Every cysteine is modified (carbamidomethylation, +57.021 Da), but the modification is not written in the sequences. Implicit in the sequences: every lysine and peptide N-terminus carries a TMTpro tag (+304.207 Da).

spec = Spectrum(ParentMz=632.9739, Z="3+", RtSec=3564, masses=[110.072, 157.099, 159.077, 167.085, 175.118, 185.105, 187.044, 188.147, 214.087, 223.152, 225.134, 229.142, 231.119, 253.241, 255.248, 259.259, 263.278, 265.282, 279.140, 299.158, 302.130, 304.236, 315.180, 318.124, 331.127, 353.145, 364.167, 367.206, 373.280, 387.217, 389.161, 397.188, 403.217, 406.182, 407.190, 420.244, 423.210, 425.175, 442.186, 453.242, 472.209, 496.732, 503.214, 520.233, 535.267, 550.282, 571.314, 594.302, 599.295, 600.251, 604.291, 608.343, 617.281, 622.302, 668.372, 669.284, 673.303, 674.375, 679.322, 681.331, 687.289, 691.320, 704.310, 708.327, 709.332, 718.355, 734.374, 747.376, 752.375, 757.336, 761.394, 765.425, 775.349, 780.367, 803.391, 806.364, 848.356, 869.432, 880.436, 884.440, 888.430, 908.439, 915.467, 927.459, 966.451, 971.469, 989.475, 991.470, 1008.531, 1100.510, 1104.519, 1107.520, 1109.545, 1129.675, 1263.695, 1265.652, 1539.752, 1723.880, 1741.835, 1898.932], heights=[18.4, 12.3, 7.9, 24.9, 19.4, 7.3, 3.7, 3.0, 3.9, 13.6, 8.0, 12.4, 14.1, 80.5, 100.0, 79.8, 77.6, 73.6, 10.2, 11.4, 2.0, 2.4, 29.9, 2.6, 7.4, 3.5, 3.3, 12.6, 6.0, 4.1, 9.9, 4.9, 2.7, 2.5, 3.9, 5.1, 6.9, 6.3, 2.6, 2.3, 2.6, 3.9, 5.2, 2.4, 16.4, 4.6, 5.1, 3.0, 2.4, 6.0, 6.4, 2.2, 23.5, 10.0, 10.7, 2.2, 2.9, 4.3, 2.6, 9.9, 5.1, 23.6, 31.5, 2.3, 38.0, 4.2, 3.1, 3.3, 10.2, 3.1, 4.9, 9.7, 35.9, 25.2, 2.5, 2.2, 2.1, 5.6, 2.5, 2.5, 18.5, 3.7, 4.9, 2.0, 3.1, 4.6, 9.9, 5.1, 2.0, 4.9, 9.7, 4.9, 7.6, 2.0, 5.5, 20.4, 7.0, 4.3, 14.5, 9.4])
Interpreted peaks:
175.118,y_1 +R
406.182,y_3 +AC
520.233,y_4 +N
617.281,y_5 +P
704.310,y_6 +S
775.349,y_7 +A
888.430,y_8 +L
989.475,y_9 +T
420.244,b_1 +D
535.267,b_2 +D
622.302,b_3 +S
709.332,b_4 +S
780.367,b_5 +A
908.439,b_6 +Q
318.124,y_2-17
389.161,y_3-17
600.251,y_5-17
687.289,y_6-17
757.336,y_7-18
971.469,y_9-18
1100.510,y_10-17
673.303,y_13-17(2+)
604.291,b_3-18
691.320,b_4-18
991.470,b_7-18
594.302,a_3
681.331,a_4
752.375,a_5
880.436,a_6
ID: DDSSAQTLASPNACR
Probability: 99%
Modifications: only the fixed ones
Elemental formula: C69[13C]7H126N22[15N]2O30S
Monoisotopic mass: 1895.8968 Da
Cleavages seen: 13 of 14
Observed mass: 1895.900 Da

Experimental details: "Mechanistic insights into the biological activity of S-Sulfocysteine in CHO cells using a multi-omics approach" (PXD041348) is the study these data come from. Organism(s): Cricetulus griseus. Recorded for this sample: run type: fraction series; strain: CHO-K1 GS; material: cells; extract: tryptic peptides, high pH reversed-phase fraction; fraction: fraction 1. The peptides result from digestion with trypsin. Data acquired on timsTOF Pro.